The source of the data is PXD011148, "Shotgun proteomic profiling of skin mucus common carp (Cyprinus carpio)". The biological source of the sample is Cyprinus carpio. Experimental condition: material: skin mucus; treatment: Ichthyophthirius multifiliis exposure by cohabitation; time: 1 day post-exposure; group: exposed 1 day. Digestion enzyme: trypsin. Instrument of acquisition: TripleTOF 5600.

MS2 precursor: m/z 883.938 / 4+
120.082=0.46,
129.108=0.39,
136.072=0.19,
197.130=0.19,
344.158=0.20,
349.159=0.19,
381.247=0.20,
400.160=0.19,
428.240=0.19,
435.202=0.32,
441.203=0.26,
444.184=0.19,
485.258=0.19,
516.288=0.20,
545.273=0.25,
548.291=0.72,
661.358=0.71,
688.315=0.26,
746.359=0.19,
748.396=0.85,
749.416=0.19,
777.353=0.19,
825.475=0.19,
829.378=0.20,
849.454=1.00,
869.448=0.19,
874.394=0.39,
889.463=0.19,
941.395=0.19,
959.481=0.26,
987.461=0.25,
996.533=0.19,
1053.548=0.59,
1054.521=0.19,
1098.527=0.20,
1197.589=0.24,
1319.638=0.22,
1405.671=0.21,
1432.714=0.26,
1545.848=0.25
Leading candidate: KLADQC(+57.02)TGLQGFLIFHSFGGGTGSGFTSLLMER (confidence 0.90)
Modified residues: carbamidomethylation on C6 | Intensity explained: 51% | Bond coverage: 11 of 32
Peak identities:
* 849.454 = y7
* 748.396 = y6
* 548.291 = y4
* 661.358 = y5
* 1053.548 = y9
* 120.082 = Imm-F
* 874.394 = b8
* 435.202 = y3
* 1432.714 = b13
* 1197.589 = y11
* 1319.638 = b12
* 1098.527 = b10-NH3
* 996.533 = y8